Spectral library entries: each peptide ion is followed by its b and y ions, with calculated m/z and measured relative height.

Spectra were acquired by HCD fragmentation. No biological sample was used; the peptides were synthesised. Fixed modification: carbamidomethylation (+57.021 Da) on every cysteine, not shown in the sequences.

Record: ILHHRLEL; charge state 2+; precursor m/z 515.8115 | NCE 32
132.102 2 y1
227.175 3 b2
251.150 7 b4²⁺
329.201 3 b5²⁺
334.198 6 y5²⁺
364.234 14 b3
402.727 100 y6²⁺
450.264 7 b7²⁺
459.269 26 y7²⁺
530.330 12 y4
667.389 66 y5
804.448 39 y6
917.532 6 y7

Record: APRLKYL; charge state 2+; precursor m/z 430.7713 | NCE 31
132.102 19 y1
169.097 2 b2
283.692 5 b5²⁺
295.165 24 y2
325.198 12 b3
365.224 54 b6²⁺
395.253 15 y6²⁺
423.260 2 y3
438.282 6 b4
566.377 100 b5
692.445 5 y5
729.441 17 b6
789.498 13 y6

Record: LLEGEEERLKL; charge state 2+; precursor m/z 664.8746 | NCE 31
132.102 5 y1
227.175 45 b2
260.197 6 y2
356.218 6 b3
373.281 2 y3
487.269 7 y8²⁺
529.382 5 y4
542.282 2 b5
551.791 33 y9²⁺
599.327 6 b10²⁺
608.333 33 y10²⁺
658.425 13 y5
787.467 15 y6
916.510 9 y7
956.468 8 b8
973.531 63 y8
1069.552 5 b9
1102.574 100 y9
1215.658 11 y10

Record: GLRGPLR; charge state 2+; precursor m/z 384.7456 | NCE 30
171.113 30 b2
175.119 76 y1
288.203 3 y2
297.690 3 b6²⁺
299.693 10 y5²⁺
327.214 24 b3
356.235 6 y6²⁺
384.235 7 b4
442.277 100 y4
594.372 10 b6

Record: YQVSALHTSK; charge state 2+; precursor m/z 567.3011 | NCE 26
147.113 2 y1
234.145 3 y2
292.129 80 b2
335.193 5 y3
391.198 13 b3
421.740 4 y8²⁺
472.251 7 y4
478.230 2 b4
485.769 10 y9²⁺
585.336 6 y5
656.373 8 y6
743.405 57 y7
799.410 3 b7
842.473 100 y8
900.457 2 b8
970.532 3 y9
987.489 1 b9

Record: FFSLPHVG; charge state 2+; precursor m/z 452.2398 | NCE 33
175.108 2 y2
295.144 11 b2
312.167 20 y3
382.176 3 b3
409.219 100 y4
522.303 6 y5
609.336 30 y6
756.404 13 y7

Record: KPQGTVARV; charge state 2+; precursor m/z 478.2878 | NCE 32
226.155 13 b2
354.214 6 b3
414.240 78 y8²⁺
419.748 9 b8²⁺
444.293 4 y4
545.341 5 y5
602.362 49 y6
682.388 3 b7
730.421 54 y7
827.473 100 y8